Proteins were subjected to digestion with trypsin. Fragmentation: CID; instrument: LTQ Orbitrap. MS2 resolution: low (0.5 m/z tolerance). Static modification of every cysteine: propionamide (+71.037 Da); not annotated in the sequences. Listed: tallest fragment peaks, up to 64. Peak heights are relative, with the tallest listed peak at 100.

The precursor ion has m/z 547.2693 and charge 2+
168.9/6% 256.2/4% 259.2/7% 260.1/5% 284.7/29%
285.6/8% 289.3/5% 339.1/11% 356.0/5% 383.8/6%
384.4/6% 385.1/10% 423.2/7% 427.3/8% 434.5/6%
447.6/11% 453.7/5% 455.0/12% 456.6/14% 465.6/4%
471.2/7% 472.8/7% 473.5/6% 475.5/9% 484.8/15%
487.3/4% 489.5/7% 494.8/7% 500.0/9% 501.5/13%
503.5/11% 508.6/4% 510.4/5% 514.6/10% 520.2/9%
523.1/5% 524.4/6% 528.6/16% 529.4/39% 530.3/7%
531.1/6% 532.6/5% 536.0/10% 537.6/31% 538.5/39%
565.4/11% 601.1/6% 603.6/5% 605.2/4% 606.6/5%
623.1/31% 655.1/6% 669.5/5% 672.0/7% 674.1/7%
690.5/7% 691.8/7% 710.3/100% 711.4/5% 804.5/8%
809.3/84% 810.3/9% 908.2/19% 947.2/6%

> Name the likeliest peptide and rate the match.
ANVVSSNGAM(+15.99)K (near certain)

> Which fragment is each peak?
{"b2-NH3": 168.9, "b3": 284.7, "y9^2": 455.0, "b5": 471.2, "y5": 536.0, "prec-H2O^2": 538.5, "y6-H2O": 605.2, "y6": 623.1, "b7-NH3": 655.1, "b7": 672.0, "y7": 710.3, "y7 iso1": 711.4, "y8": 809.3, "y8 iso1": 810.3, "y9": 908.2, "b10": 947.2}

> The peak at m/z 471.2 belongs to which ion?
The ion b5 accounts for m/z 471.2: the first 5 residues (ANVVS), charge 1+.

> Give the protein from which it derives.
Phosphate-binding protein (Defa_17540, A0ABQ0E9G3), residues 181 to 191.

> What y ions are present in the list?
y5, y6, y7, y8 and y9.

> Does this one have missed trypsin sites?
It has none.